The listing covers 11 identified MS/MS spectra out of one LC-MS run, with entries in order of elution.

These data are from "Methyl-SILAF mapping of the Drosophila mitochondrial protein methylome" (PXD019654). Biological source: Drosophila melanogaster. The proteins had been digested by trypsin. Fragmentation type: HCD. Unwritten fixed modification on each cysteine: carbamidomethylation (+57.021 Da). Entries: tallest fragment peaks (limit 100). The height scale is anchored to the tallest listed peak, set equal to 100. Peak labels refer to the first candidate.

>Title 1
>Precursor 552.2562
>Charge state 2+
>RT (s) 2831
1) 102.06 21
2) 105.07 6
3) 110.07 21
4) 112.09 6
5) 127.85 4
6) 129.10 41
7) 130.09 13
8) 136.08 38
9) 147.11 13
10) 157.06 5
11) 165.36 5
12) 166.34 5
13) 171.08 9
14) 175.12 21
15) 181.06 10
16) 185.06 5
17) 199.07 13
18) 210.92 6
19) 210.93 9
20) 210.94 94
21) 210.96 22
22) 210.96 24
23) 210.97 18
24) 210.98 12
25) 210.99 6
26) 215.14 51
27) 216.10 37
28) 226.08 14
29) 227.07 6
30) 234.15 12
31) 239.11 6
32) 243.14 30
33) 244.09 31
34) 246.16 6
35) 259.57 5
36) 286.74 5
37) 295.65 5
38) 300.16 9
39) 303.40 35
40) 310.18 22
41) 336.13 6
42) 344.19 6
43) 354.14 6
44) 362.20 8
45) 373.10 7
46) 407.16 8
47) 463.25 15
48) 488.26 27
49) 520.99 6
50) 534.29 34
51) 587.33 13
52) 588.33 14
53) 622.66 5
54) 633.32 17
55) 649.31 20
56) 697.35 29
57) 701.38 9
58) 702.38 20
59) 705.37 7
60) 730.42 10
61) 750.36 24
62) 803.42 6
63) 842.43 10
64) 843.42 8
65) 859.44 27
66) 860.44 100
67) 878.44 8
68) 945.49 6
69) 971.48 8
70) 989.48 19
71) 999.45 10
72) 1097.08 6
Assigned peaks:
147.11	y_1
234.15	y_2
362.20	y_3
463.25	y_4
534.29	y_5
697.35	y_6
244.09	b_2
407.16	b_3
129.10	y_1-H2O
130.09	y_1-NH3
344.19	y_3-H2O
226.08	b_2-H2O
227.07	b_2-NH3
216.10	a_2
102.06	Imm-E
136.08	Imm-Y
Interpretation: NEYYATQSK - 0.99
Modifications: none | Elemental formula: C48H70N12O18 | Matched intensity: 27%

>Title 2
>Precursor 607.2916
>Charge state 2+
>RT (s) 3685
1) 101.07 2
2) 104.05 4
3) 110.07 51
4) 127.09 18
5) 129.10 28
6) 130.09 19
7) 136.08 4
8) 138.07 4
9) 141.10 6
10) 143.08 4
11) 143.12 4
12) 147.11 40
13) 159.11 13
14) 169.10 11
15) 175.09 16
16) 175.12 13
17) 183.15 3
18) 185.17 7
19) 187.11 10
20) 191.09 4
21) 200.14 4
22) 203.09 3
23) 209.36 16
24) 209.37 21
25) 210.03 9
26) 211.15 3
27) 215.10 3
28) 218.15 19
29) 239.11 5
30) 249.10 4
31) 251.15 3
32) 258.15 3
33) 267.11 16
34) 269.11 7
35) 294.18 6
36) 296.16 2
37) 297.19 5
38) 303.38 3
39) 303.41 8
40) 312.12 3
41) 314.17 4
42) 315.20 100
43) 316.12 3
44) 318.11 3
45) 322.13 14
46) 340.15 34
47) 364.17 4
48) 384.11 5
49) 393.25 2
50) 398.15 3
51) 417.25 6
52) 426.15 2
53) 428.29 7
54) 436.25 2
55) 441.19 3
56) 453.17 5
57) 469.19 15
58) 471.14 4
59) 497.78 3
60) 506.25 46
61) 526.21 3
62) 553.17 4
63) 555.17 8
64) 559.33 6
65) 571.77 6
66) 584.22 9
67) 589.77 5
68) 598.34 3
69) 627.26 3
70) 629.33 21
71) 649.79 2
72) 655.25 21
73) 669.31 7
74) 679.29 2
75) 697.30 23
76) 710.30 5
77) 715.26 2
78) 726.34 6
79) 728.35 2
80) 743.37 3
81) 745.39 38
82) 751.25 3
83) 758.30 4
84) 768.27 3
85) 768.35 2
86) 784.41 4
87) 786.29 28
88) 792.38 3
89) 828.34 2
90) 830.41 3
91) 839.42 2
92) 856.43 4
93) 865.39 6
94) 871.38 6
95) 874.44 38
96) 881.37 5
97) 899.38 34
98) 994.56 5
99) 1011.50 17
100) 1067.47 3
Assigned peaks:
147.11	y_1
218.15	y_2
315.20	y_3
428.29	y_4
559.33	y_5
745.39	y_7
874.44	y_8
1011.50	y_9
506.25	y_9++
571.77	y_10++
203.09	b_2
340.15	b_3
469.19	b_4
526.21	b_5
655.25	b_6
786.29	b_7
899.38	b_8
1067.47	b_10
129.10	y_1-H2O
130.09	y_1-NH3
200.14	y_2-H2O
297.19	y_3-H2O
856.43	y_8-H2O
322.13	b_3-H2O
881.37	b_8-H2O
441.19	b_8-H2O++
175.09	a_2
627.26	a_6
758.30	a_7
871.38	a_8
141.10	int. PA-CO
169.10	int. PA
183.15	int. LP-CO
211.15	int. LP
239.11	int. HE-CO
249.10	int. HE-H2O
267.11	int. HE
269.11	int. MH
316.12	int. EGE
318.11	int. GEM
398.15	int. MHE
453.17	int. HEGE
104.05	Imm-M
110.07	Imm-H
Interpretation: AMHEGEMLPAK - 0.99
Modifications: none | Elemental formula: C51H84N14O16S2 | Matched intensity: 68%

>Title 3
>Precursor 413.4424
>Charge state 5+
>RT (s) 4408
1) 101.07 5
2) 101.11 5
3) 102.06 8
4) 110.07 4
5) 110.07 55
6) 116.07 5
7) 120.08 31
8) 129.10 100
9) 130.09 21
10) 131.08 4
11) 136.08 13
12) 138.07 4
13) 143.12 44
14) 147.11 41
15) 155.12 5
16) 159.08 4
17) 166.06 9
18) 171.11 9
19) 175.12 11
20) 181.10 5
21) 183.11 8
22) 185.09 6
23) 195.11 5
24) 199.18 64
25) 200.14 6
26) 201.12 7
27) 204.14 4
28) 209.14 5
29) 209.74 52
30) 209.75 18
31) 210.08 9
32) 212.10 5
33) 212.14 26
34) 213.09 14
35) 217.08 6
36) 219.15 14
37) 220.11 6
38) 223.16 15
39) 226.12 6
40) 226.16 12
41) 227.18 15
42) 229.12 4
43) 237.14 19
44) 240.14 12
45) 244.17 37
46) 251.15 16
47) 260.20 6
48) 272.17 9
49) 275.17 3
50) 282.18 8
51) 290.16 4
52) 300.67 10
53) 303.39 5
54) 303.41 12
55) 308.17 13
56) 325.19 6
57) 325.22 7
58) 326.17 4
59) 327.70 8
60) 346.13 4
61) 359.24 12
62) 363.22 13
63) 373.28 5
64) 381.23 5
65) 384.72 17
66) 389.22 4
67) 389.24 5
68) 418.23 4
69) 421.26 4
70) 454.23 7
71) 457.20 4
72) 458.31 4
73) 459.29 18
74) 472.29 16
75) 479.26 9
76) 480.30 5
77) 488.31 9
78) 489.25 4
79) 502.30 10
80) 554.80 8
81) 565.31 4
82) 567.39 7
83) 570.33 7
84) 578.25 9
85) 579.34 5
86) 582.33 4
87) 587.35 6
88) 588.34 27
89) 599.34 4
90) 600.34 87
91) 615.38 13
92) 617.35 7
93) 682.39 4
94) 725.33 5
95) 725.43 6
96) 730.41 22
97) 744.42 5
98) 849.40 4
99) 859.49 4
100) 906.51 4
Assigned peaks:
147.11	y_1
244.17	y_2
381.23	y_3
480.30	y_4
617.35	y_5
859.49	y_7
579.34	y_10++
171.11	b_2
308.17	b_3
421.26	b_4
325.19	b_6++
906.51	b_8
129.10	y_1-H2O
130.09	y_1-NH3
226.16	y_2-H2O
290.16	b_3-H2O
143.12	a_2
479.26	int. HILD
101.11	Imm-K
102.06	Imm-E
110.07	Imm-H
Interpretation: AVHILDKEAVKEIHVHPK - 0.99
Modifications: none | Elemental formula: C94H155N27O25 | Matched intensity: 31%

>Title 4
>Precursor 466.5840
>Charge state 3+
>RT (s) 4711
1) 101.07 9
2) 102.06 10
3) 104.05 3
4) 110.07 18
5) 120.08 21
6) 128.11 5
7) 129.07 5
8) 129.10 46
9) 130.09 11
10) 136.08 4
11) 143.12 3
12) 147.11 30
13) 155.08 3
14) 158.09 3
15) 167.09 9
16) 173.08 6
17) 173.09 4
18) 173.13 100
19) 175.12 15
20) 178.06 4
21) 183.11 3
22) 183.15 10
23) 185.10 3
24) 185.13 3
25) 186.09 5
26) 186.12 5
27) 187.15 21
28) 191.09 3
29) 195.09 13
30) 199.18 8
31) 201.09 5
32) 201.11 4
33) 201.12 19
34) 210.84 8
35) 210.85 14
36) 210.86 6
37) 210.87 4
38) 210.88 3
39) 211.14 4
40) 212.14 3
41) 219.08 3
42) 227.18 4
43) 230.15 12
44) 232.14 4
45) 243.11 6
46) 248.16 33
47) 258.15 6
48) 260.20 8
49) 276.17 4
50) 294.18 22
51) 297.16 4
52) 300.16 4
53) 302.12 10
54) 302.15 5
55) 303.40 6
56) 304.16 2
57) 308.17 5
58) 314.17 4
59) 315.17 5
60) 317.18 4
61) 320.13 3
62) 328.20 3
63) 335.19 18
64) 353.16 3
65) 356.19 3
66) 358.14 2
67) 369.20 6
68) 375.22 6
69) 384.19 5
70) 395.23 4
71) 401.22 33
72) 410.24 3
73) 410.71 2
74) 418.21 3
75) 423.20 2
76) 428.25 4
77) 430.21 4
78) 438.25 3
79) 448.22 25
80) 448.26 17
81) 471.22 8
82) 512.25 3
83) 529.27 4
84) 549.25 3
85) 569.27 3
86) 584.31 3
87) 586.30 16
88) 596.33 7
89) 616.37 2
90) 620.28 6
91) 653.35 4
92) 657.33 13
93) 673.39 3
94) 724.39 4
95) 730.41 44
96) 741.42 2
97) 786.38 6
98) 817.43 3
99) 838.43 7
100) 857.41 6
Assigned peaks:
175.12	y_1
304.16	y_2
401.22	y_3
201.11	y_3++
529.27	y_4
586.30	y_5
657.33	y_6
786.38	y_7
857.41	y_8
227.18	b_2
428.25	b_4
741.42	b_7
158.09	y_1-NH3
384.19	y_3-NH3
512.25	y_4-NH3
569.27	y_5-NH3
410.24	b_4-H2O
724.39	b_7-NH3
199.18	a_2
101.07	Imm-Q
102.06	Imm-E
Interpretation: ILNSLAEAGQPER - 0.90
Modifications: none | Elemental formula: C59H100N18O21 | Matched intensity: 17%
Another precursor seems to contribute: SIGGGAIDIK (2+, m/z 465.77): y_1 147.11, b_2 201.12, b_3 258.15, y_2 260.20, b_4 315.17, y_3 375.22, y_6 616.37, y_7 673.39, y_8 730.41

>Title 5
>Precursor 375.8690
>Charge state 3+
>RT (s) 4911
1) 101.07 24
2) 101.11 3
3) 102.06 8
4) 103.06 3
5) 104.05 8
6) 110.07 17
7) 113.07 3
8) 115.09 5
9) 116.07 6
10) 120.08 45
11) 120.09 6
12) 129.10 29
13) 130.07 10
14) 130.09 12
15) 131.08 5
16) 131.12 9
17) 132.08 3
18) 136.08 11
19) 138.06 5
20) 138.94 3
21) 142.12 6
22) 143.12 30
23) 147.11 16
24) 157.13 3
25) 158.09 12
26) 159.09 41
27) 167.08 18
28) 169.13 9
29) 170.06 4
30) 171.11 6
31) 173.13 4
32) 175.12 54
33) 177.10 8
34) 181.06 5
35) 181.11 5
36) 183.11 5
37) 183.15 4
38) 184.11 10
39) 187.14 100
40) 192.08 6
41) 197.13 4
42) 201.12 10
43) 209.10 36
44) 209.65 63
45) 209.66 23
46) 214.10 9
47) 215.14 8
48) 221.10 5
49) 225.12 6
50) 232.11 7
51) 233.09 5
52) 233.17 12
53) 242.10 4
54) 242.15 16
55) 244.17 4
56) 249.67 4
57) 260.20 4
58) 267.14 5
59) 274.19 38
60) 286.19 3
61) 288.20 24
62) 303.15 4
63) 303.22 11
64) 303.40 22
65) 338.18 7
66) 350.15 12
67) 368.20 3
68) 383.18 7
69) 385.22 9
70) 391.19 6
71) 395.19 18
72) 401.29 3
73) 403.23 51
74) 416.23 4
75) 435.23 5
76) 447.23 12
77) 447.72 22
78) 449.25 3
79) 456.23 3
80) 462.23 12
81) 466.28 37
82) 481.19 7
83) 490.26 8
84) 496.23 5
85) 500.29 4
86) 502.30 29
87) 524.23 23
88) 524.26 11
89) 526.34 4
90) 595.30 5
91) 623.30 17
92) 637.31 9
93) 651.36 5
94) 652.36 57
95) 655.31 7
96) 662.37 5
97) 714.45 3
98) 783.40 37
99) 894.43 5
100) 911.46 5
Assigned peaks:
147.11	y_1
303.22	y_2
466.28	y_3
652.36	y_4
783.40	y_5
911.46	y_6
456.23	y_6++
215.14	b_2
129.10	y_1-H2O
130.09	y_1-NH3
286.19	y_2-NH3
449.25	y_3-NH3
894.43	y_6-NH3
447.72	y_6-NH3++
197.13	b_2-H2O
187.14	a_2
101.07	Imm-Q
101.11	Imm-K
104.05	Imm-M
136.08	Imm-Y
159.09	Imm-W
Interpretation: TLQMWYRK - 0.99
Modifications: none | Elemental formula: C52H80N14O12S | Matched intensity: 33%

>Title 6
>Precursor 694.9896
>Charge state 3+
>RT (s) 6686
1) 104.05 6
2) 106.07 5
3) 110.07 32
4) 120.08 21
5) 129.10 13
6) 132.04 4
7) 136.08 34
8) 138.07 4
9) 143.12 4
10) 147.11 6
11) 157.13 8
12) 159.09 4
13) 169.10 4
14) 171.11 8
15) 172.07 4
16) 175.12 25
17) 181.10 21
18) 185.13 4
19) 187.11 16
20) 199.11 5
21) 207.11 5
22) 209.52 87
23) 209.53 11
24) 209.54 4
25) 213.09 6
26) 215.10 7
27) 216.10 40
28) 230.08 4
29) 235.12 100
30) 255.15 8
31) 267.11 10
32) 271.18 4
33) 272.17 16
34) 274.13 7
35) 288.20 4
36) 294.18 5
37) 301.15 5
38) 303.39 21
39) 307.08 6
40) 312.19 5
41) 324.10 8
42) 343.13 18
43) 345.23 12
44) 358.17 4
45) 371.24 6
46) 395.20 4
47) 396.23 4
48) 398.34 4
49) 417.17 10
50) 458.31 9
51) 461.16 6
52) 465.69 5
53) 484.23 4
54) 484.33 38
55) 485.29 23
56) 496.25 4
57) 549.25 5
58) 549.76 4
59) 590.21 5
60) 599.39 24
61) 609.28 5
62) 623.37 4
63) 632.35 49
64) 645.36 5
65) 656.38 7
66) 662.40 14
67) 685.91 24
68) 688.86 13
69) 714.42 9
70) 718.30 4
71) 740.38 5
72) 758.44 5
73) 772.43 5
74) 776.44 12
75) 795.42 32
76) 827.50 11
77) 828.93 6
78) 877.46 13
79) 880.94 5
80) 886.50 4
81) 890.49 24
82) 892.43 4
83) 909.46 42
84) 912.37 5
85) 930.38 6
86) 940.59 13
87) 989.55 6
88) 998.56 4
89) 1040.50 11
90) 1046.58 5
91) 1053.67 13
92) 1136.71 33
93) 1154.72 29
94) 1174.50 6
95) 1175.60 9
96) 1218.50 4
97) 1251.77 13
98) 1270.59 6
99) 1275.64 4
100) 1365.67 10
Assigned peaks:
175.12	y_1
272.17	y_2
371.24	y_3
485.29	y_4
632.35	y_5
795.42	y_6
909.46	y_7
1040.50	y_8
1365.67	y_11
324.10	b_2
461.16	b_3
590.21	b_4
718.30	b_5
930.38	b_7
465.69	b_7++
1174.50	b_9
255.15	y_2-NH3
892.43	y_7-NH3
912.37	b_7-H2O
395.20	int. HEK
104.05	Imm-M
110.07	Imm-H
120.08	Imm-F
136.08	Imm-Y
Interpretation: YCHEKPDLMNYFNVPR - 0.99
Modifications: only the fixed ones | Elemental formula: C93H135N25O26S2 | Matched intensity: 29%
Another precursor seems to contribute: DVSSDQLDEILR (2+, m/z 695.35): b_2 215.10, y_2 288.20, y_5 645.36, y_6 758.44, y_7 886.50, y_10 1175.60

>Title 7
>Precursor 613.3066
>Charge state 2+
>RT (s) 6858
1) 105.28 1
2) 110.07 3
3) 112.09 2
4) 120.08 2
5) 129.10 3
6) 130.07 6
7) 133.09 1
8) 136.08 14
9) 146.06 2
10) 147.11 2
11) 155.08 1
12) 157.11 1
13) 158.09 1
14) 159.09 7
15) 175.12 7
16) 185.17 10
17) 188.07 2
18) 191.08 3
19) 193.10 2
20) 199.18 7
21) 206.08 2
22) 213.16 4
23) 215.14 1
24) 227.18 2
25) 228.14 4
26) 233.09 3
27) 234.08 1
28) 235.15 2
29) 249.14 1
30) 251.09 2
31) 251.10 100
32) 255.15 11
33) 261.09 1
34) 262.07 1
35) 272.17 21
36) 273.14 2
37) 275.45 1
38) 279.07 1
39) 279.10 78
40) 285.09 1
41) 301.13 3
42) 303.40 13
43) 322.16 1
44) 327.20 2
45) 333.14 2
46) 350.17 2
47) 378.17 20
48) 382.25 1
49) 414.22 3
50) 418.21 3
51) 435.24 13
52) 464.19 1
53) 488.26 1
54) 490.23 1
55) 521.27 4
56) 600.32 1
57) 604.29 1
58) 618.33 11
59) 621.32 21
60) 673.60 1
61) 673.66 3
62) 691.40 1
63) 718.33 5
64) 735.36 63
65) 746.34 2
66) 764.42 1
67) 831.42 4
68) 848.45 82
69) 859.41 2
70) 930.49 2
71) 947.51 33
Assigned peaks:
175.12	y_1
272.17	y_2
435.24	y_3
621.32	y_4
735.36	y_5
848.45	y_6
947.51	y_7
279.10	b_2
378.17	b_3
157.11	y_1-H2O
158.09	y_1-NH3
255.15	y_2-NH3
418.21	y_3-NH3
718.33	y_5-NH3
831.42	y_6-NH3
930.49	y_7-NH3
261.09	b_2-H2O
251.10	a_2
350.17	a_3
185.17	int. VI-CO
213.16	int. VI
228.14	int. IN
273.14	int. NW-CO
301.13	int. NW
327.20	int. VIN
414.22	int. INW
464.19	int. NWY
112.09	Imm-R-NH3
136.08	Imm-Y
159.09	Imm-W
Interpretation: DYVINWYPR - 0.99
Modifications: none | Elemental formula: C59H80N14O15 | Matched intensity: 83%

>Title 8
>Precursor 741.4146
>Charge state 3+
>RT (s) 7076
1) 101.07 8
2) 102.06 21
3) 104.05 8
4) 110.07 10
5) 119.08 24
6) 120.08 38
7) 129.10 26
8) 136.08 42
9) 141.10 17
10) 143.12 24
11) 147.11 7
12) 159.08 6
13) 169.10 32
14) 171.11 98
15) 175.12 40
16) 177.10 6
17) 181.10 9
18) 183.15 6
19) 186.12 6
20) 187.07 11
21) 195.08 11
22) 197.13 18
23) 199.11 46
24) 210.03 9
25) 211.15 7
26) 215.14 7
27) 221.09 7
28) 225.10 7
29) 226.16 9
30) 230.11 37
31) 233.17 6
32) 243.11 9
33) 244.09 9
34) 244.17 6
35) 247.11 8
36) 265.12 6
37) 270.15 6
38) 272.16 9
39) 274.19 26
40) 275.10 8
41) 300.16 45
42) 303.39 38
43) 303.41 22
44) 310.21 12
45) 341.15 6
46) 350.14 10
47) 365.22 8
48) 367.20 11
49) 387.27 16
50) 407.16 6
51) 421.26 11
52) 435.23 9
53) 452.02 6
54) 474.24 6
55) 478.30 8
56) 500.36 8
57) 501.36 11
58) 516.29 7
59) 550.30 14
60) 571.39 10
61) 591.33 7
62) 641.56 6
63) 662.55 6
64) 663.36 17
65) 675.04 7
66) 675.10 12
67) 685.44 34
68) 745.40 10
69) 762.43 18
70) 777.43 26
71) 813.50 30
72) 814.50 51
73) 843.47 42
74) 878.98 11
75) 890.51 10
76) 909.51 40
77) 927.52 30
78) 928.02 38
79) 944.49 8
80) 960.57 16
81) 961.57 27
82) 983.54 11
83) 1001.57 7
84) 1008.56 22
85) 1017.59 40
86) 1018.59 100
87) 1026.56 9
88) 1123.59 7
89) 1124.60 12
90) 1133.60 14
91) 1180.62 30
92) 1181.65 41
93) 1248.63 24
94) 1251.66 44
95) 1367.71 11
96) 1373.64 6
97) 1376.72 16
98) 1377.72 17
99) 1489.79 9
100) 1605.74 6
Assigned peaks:
175.12	y_1
274.19	y_2
421.26	y_3
550.30	y_4
777.43	y_6
890.51	y_7
1133.60	y_9
1248.63	y_10
1376.72	y_11
1489.79	y_12
745.40	y_12++
843.47	y_14++
878.98	y_15++
927.52	y_16++
1026.56	y_18++
171.11	b_2
143.12	a_2
270.15	int. APT
310.21	int. PVI
365.22	int. PAPV
367.20	int. APTP
478.30	int. PAPVI
102.06	Imm-E
120.08	Imm-F
928.02	y_16++ isotope
1377.72	y_11 isotope
Interpretation: VAPTPAPVIKDNELNLEFVR - 0.99
Modifications: none | Elemental formula: C101H164N26O30 | Matched intensity: 31%
Another precursor seems to contribute: LGEYGFQNALIVR (2+, m/z 740.41): b_3 300.16, y_3 387.27, y_4 500.36, y_5 571.39, y_6 685.44, y_7 813.50, y_8 960.57, y_9 1017.59

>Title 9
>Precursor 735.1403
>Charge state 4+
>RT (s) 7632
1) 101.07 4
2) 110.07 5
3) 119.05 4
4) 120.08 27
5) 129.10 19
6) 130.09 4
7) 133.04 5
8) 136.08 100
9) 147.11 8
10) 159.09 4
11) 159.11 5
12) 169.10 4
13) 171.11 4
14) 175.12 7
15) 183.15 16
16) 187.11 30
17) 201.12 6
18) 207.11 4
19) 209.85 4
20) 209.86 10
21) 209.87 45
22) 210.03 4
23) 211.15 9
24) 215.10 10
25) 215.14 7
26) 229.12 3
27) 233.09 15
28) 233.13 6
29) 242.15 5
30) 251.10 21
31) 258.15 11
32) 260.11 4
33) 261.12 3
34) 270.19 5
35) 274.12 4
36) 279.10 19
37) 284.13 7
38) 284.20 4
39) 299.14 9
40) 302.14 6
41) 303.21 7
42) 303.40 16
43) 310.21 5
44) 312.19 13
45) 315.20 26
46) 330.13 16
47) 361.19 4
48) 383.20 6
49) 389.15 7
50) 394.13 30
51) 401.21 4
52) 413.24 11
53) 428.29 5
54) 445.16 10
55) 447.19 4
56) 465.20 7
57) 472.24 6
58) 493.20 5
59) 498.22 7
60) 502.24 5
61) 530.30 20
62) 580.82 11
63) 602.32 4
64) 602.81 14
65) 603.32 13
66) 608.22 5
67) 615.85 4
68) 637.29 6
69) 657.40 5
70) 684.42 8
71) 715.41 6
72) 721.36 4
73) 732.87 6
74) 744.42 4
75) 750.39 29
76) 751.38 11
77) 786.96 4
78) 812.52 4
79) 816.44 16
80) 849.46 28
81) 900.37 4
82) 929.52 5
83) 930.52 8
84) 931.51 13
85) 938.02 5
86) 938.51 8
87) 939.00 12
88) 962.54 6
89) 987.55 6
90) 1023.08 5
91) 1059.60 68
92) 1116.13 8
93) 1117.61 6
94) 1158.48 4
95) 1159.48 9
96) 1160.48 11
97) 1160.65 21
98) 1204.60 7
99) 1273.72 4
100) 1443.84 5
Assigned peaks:
147.11	y_1
303.21	y_2
603.32	y_5
750.39	y_6
849.46	y_7
962.54	y_8
1059.60	y_9
530.30	y_9++
1160.65	y_10
580.82	y_10++
1273.72	y_11
1443.84	y_13
938.02	y_17++
987.55	y_18++
1023.08	y_19++
715.41	y_20+++
1116.13	y_21++
744.42	y_21+++
279.10	b_2
394.13	b_3
493.20	b_4
608.22	b_5
129.10	y_1-H2O
130.09	y_1-NH3
929.52	y_17-NH3++
251.10	a_2
465.20	a_4
159.11	int. VS-CO
169.10	int. VS-H2O
171.11	int. VA
183.15	int. PI-CO
187.11	int. VS
211.15	int. PI
215.10	int. DV
215.14	int. IT
258.15	int. SVA
284.13	int. DVS-H2O
284.20	int. GLI
302.14	int. DVS
310.21	int. PIV
312.19	int. ITP
330.13	int. DDV
401.21	int. VDVS
445.16	int. DDVD
120.08	Imm-F
136.08	Imm-Y
Interpretation: YDDVDVSVAVSTDKGLITPIVFNADRK - 0.99
Modifications: none | Elemental formula: C130H209N33O44 | Matched intensity: 61%
Another precursor seems to contribute: WELQDQDGADIICVEIPAK (3+, m/z 734.03): y_3 315.20, y_4 428.29, y_7 816.44, b_10 1158.48

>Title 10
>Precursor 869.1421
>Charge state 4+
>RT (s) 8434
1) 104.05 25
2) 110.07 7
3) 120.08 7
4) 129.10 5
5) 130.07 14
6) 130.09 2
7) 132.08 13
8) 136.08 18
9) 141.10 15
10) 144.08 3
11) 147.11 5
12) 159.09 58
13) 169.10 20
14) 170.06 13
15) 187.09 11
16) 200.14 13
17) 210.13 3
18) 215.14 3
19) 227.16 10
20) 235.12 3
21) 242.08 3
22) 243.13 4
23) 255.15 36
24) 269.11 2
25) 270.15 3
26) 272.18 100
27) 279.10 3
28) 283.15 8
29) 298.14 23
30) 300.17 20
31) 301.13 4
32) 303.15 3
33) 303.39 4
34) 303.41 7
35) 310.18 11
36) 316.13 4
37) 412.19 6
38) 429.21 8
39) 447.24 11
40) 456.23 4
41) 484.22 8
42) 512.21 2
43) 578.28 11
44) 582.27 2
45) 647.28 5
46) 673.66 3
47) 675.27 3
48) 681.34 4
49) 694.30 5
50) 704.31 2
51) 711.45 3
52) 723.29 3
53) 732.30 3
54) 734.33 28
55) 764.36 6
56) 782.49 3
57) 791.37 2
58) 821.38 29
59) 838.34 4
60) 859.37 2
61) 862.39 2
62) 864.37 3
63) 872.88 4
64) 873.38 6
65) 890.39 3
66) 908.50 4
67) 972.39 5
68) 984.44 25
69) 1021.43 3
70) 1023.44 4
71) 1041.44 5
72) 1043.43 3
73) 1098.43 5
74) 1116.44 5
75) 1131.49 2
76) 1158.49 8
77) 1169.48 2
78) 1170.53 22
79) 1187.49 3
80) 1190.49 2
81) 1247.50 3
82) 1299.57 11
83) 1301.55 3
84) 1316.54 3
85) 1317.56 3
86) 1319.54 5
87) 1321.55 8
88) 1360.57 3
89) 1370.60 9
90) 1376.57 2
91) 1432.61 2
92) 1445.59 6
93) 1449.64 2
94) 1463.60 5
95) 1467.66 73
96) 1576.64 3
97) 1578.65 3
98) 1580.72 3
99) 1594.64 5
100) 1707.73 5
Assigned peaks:
147.11	y_1
310.18	y_2
447.24	y_3
578.28	y_4
764.36	y_5
821.38	y_6
984.44	y_7
1170.53	y_8
1299.57	y_9
1370.60	y_10
1467.66	y_11
734.33	y_11++
1190.49	y_19++
1449.64	y_24++
300.17	b_2
429.21	b_3
129.10	y_1-H2O
130.09	y_1-NH3
872.88	b_15-H2O++
873.38	b_15-NH3++
272.18	a_2
141.10	int. AP-CO
169.10	int. AP
215.14	int. IE-CO
235.12	int. PH
243.13	int. IE
269.11	int. MH
279.10	int. DY
298.14	int. PAE
301.13	int. HY
316.13	int. EW
484.22	int. PAEW
512.21	int. GWMH
694.30	int. PHVNMD
704.31	int. PAEWYG
104.05	Imm-M
110.07	Imm-H
120.08	Imm-F
136.08	Imm-Y
159.09	Imm-W
Interpretation: WIEFAPHVNMDYDGSMIPAEWYGWMHYK - 0.99
Modifications: none | Elemental formula: C164H217N37O42S3 | Matched intensity: 66%

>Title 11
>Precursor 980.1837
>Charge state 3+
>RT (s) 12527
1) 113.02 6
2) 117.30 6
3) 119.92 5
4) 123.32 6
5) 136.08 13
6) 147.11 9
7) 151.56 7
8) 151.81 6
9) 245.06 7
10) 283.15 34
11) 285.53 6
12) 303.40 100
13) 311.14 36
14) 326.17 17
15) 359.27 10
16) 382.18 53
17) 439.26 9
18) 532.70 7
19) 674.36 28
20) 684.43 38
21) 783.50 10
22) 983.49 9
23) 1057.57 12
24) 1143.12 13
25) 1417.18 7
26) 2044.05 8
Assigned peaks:
147.11	y_1
359.27	y_3
684.43	y_6
783.50	y_7
1057.57	y_20++
311.14	b_2
382.18	b_3
283.15	a_2
326.17	int. PLD
439.26	int. PLDL
136.08	Imm-Y
Interpretation: YFALCGIGGILSCGTTHTFVVPLDLVK - 0.90
Modifications: only the fixed ones | Elemental formula: C135H212N32O37S2 | Matched intensity: 52%